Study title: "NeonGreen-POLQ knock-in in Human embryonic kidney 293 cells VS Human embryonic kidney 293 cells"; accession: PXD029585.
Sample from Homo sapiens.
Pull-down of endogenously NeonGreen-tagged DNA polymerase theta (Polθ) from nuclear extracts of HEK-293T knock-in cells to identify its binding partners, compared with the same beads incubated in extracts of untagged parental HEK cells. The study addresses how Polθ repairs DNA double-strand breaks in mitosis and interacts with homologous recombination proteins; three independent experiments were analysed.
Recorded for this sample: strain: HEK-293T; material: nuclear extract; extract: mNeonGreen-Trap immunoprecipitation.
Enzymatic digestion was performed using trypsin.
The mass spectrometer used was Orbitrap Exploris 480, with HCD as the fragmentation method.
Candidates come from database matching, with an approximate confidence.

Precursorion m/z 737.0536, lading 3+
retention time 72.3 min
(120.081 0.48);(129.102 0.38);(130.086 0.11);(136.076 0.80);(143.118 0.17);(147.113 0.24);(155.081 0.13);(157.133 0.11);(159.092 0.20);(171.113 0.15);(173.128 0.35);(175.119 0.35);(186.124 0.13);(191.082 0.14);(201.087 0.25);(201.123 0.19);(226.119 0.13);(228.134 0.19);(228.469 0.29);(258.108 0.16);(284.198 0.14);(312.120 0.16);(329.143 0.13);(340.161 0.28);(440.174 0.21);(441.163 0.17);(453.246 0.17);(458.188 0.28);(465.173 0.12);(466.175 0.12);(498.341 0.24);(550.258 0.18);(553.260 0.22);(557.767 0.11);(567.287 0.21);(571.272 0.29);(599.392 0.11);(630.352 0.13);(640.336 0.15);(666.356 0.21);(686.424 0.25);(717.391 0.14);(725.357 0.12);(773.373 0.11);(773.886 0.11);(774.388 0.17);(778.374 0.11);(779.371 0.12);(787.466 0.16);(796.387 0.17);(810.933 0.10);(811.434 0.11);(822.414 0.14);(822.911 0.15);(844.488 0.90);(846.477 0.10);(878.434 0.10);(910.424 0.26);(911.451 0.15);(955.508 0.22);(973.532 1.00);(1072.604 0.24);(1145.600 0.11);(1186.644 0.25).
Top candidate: QEAEIPGANLNVEGTSTPLLR
Certainty: 99%
Mods: none
Elemental formula: C94H157N27O34
Calculated monoisotopic mass: 2208.1386 Da
Precursor error: +0.2 ppm
Matched intensity: 52%
Cleavages seen: 15 of 20
Neutral mass: 2208.139 Da
Assignments: 155.081 [PG internal]; 175.119 [y1]; 201.087 [EA internal]; 226.119 [PGA internal]; 228.134 [NL internal]; 258.108 [b2]; 312.120 [b3-NH3]; 329.143 [b3]; 340.161 [PGAN internal]; 440.174 [b4-H2O]; 441.163 [b4-NH3]; 453.246 [PGANL internal]; 458.188 [b4]; 498.341 [y4]; 553.260 [b5-H2O]; 567.287 [PGANLN internal]; 571.272 [b5]; 599.392 [y5]; 686.424 [y6]; 778.374 [b8-H2O]; 787.466 [y7]; 796.387 [b8]; 810.933 [y16-H2O 2+]; 811.434 [y16-NH3 2+]; 844.488 [y8]; 910.424 [b9]; 973.532 [y9]; 1072.604 [y10]; 1186.644 [y11]